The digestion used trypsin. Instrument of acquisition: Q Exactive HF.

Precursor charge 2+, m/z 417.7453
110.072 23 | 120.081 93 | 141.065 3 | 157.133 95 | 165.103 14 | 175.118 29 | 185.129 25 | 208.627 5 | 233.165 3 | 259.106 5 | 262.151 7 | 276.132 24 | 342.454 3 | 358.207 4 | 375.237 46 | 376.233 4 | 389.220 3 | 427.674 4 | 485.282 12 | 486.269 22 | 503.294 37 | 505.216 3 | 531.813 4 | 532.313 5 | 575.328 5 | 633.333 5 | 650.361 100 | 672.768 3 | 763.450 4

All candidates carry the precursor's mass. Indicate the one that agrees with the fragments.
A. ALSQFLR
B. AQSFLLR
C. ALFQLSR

Answer: C (ALFQLSR).

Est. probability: 0.99
What each peak is: y1 +R at 175.12; y2 +S at 262.15; y3 +L at 375.24; y4 +Q at 503.29; y5 +F at 650.36; y6 +L at 763.45; b2 +AL at 185.13; y3-NH3 at 358.21; y4-H2O at 485.28; y4-NH3 at 486.27; y5-NH3 at 633.33; a2 at 157.13; internal FQ at 276.13; internal LFQ at 389.22; imm. F at 120.08